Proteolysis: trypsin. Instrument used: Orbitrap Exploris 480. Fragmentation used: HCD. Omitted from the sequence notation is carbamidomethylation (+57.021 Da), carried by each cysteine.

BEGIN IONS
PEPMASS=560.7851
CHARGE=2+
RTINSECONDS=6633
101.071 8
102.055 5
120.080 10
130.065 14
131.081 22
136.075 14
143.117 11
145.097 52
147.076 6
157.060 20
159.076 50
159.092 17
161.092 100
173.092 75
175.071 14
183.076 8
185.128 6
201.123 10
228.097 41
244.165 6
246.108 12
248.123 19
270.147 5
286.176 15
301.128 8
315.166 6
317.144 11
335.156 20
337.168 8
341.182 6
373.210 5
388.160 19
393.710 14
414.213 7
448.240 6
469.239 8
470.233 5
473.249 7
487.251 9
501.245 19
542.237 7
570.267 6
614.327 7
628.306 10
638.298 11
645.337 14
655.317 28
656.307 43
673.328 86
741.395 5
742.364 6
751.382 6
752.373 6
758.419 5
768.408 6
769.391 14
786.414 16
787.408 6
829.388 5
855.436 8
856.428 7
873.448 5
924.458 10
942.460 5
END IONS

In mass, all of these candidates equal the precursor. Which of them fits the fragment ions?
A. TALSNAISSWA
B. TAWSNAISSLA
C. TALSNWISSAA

Candidate C.

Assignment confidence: high, 99%
Annotation:
  131.08 internal-SA-CO
  145.10 a2
  147.08 internal-SS-CO
  157.06 internal-SS-H2O
  159.08 internal-SA
  159.09 imm W
  161.09 y2
  173.09 b2
  175.07 internal-SS
  185.13 internal-AL
  201.12 internal-LS
  228.10 internal-SSA-H2O
  246.11 internal-SSA
  248.12 y3
  286.18 b3
  301.13 internal-NW
  315.17 internal-LSN
  317.14 y4-H2O
  335.16 y4
  373.21 b4
  388.16 internal-SNW
  414.21 internal-NWI
  448.24 y5
  469.24 b5-H2O
  487.25 b5
  501.25 internal-LSNW
  645.34 a6
  655.32 b6-H2O
  656.31 b6-NH3
  673.33 b6
  758.42 a7
  768.41 b7-H2O
  769.39 b7-NH3
  786.41 b7
  855.44 b8-H2O
  873.45 b8
  942.46 b9-H2O